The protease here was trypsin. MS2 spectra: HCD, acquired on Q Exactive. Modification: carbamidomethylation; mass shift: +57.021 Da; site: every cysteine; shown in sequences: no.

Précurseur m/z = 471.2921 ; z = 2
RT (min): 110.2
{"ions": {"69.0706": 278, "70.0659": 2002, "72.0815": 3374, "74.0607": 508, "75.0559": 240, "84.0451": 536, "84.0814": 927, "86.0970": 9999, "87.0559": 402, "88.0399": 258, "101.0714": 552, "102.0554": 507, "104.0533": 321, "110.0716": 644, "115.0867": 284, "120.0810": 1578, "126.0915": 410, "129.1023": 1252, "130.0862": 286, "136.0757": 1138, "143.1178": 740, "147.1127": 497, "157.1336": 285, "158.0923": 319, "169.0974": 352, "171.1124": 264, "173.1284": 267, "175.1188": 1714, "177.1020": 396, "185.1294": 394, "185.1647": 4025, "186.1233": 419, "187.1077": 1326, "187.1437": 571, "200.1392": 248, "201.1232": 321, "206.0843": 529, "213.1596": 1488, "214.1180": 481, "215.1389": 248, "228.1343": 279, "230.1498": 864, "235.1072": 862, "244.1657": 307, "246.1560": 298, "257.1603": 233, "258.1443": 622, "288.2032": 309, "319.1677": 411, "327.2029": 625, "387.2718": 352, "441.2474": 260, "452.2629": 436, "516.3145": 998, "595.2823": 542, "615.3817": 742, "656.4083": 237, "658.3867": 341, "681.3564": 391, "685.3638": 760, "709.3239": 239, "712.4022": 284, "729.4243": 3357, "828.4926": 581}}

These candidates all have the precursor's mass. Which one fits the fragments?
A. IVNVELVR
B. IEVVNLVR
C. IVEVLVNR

Option A. Matched b and y fragment ions: 8 for A, 3 for B and 4 for C.

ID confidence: 99%
Annotation:
72.0815	Imm-V
84.0451	Imm-E-H2O
86.0970	Imm-L/I
87.0559	Imm-N
102.0554	Imm-E
158.0923	y1-NH3
175.1188	y1
185.1647	a2
186.1233	internal VN-CO
213.1596	b2
214.1180	internal VN
257.1603	y2-NH3
327.2029	b3
387.2718	y3
516.3145	y4
615.3817	y5
712.4022	y6-NH3
729.4243	y6
828.4926	y7